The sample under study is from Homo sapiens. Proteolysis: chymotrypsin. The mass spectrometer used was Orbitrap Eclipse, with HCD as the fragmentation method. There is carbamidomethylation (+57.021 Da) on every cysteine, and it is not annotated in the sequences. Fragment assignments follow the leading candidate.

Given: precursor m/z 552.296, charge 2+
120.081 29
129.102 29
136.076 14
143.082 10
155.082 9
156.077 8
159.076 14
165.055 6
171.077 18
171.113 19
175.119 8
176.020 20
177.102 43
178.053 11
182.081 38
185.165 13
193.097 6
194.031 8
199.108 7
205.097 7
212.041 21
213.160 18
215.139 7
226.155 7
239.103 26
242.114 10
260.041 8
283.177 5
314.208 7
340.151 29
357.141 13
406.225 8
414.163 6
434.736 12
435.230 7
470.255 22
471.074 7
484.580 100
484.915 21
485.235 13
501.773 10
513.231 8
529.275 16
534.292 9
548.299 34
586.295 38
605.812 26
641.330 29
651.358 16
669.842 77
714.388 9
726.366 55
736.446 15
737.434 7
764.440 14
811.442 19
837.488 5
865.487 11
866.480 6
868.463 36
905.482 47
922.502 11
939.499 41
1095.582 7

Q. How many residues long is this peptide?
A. 10 amino acid residues.

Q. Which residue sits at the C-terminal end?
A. It is tyrosine (Y).

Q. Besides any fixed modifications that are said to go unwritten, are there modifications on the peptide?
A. Negative.

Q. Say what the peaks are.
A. 182.081: y1 +Y | 239.103: y2 +G | 340.151: y3 +T | 905.482: y8 | 501.773: y9^2 +P | 199.108: b2 +TP | 651.358: b6 | 764.440: b7 +I | 865.487: b8 +T | 922.502: b9 +G | 435.230: b4-NH3 | 171.113: a2 | 736.446: a7 | 136.076: imm. Y

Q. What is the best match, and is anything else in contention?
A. TPPRAQITGY
Probability correct: 0.99